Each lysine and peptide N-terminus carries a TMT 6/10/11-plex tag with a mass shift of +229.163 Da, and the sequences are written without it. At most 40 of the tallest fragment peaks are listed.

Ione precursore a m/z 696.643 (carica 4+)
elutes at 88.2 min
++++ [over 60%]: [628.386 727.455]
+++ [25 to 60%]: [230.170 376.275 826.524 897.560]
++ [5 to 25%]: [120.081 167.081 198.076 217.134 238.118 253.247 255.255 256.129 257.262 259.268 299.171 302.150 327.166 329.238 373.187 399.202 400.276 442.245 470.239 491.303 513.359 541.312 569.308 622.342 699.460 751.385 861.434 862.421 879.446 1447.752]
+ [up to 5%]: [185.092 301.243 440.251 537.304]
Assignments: 120.081 -> Imm-F; 167.081 -> PS-18 internal; 185.092 -> PS internal; 230.170 -> whole tag; 238.118 -> APS-18 internal; 256.129 -> APS internal; 299.171 -> AVQ internal; 301.243 -> a1; 302.150 -> PFG internal; 327.166 -> APSA internal; 329.238 -> b1; 373.187 -> PFGA internal; 376.275 -> y1; 399.202 -> PPFG internal; 400.276 -> b2; 440.251 -> PSAAL internal; 470.239 -> PPFGA internal; 491.303 -> y2; 513.359 -> b3; 537.304 -> PSAALP internal; 569.308 -> PPFGAV internal; 622.342 -> y3; 628.386 -> b4; 699.460 -> a5; 727.455 -> b5; 751.385 -> y4; 826.524 -> b6; 861.434 -> y5-18; 862.421 -> y5-17; 879.446 -> y5; 897.560 -> b7; 1447.752 -> y11
Likeliest peptide: VALDVVAPSAALPPFGAVQEMDK
Confidence: very strong
Other possibilities: none
Theoretical neutral mass: 2782.5345 Da
Intensity explained: 84%
Bonds covered: 13 of 22
Source protein: EF-hand domain-containing protein (KIW84_074077, A0A9D4VT33)
Protein positions: 275-297
Observed mass: 2782.543 Da
Order not shown by the fragments: P8-L12, P13-V18

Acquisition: The analysed material came from Lathyrus oleraceus subsp. oleraceus. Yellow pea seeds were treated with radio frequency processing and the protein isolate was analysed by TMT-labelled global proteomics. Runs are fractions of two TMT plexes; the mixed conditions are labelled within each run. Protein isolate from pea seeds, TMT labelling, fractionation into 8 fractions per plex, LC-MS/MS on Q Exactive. The sample: material: seed protein isolate. Protein cleavage by trypsin. Source instrument: Q Exactive.